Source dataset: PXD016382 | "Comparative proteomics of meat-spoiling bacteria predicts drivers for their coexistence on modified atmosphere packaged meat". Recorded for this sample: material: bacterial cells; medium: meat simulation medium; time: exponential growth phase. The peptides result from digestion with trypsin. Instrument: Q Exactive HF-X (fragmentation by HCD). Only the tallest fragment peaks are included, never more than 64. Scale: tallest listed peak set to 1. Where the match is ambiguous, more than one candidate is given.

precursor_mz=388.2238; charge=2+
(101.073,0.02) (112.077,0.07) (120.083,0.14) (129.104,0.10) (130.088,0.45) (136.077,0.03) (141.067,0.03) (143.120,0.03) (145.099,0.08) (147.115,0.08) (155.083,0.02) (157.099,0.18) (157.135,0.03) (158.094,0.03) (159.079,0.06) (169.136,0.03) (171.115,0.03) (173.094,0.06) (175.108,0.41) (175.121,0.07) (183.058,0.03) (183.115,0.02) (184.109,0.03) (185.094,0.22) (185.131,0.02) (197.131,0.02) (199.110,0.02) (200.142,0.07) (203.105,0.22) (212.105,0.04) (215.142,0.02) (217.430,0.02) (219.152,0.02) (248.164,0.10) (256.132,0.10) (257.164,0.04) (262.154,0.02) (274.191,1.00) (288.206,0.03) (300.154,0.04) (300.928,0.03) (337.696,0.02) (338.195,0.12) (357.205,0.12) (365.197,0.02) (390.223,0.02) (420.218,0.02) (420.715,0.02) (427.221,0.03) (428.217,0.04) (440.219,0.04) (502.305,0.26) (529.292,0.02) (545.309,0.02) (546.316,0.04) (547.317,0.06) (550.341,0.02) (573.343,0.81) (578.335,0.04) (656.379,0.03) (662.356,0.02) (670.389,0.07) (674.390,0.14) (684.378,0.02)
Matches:
  TTALDVR	very high
Calculated mass: 774.4236 Da; Precursor mass error: +12.2 ppm; Cleavages seen: 5 of 6; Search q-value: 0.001; Protein: Ribosomal silencing factor RsfS (rsfS, A0AB35FXC9); Taxon: Leuconostoc gelidum
Peak annotations:
175.121: y1
274.191: y2
502.305: y4
573.343: y5
674.390: y6
337.696: y6^2
203.105: b2
158.094: y1-17
257.164: y2-17
656.379: y6-18
185.094: b2-18
256.132: b3-18
175.108: a2
145.099: internal-TA-28
155.083: internal-TA-18
157.135: internal-AL-28
173.094: internal-TA
185.131: internal-AL